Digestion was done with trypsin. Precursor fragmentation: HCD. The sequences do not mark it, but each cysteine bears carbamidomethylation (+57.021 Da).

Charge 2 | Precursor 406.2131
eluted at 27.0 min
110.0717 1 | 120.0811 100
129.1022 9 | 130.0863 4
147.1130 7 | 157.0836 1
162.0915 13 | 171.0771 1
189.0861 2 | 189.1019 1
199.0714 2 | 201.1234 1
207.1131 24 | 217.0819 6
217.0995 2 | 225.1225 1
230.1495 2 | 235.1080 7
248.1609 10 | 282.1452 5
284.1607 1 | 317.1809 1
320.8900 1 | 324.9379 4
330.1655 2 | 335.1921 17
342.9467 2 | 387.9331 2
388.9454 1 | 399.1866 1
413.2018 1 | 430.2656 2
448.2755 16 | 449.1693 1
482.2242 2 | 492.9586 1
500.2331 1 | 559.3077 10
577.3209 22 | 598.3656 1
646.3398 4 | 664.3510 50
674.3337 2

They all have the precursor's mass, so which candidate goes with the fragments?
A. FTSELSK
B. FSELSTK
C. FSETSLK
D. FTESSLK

B, that is, FSELSTK. How many b and y ions does each candidate match? 2 for A, 7 for B, 5 for C and 2 for D.

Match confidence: 99%
Assigned peaks:
  120.0811 imm F
  129.1022 y1-H2O
  130.0863 y1-NH3
  147.1130 y1
  171.0771 internal ST-H2O
  189.0861 internal ST
  199.0714 internal SE-H2O
  201.1234 internal LS
  207.1131 a2
  217.0819 internal SE
  217.0995 b2-H2O
  230.1495 y2-H2O
  235.1080 b2
  248.1609 y2
  317.1809 y3-H2O
  330.1655 internal SEL
  335.1921 y3
  430.2656 y4-H2O
  448.2755 y4
  559.3077 y5-H2O
  577.3209 y5
  646.3398 y6-H2O
  664.3510 y6